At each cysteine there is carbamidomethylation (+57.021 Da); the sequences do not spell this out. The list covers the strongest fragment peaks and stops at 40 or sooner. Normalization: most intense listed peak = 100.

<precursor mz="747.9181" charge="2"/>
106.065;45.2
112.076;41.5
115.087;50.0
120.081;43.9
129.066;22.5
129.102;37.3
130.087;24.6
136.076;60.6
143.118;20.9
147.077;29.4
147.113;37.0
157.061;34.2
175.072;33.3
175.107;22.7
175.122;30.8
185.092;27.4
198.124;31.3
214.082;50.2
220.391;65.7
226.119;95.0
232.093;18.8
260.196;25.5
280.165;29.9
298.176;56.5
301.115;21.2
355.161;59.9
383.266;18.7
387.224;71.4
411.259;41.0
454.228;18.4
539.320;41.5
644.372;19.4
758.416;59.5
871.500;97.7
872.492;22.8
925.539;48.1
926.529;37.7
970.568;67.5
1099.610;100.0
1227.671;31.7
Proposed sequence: GLPQEVLNENLLR, 99%
Mods: none
Calculated mass: 1493.8202 Da
Matched intensity: 28%
Bonds covered: 6 of 12
Taxon: Bos taurus
Cleavage: one end was not made by the enzyme
Residues the ladder does not order: G1-P3, E9-R13
Explained peaks:
- a2+, 143.118
- internal-PQE, 355.161
- internal-PQEV, 454.228
- y5+, 644.372
- y6+, 758.416
- y7+, 871.500
- y8+, 970.568
- y9+, 1099.610
- y10+, 1227.671

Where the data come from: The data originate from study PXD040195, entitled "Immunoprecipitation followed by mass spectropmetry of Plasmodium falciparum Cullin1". The sample derives from Plasmodium falciparum 3D7. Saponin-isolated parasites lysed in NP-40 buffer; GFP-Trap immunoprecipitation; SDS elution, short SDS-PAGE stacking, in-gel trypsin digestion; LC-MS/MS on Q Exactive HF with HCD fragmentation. The sample: material: parasite lysate (asexual erythrocytic stages); genotype: PfCullin-1 GFP knock-in; treatment: GFP-Trap immunoprecipitation; time: asynchronous culture; medium: RPMI 1640-albumax with human erythrocytes; extract: GFP-Trap eluate, in-gel tryptic digest. For digestion, trypsin was used. Run on Q Exactive HF, fragmented with HCD.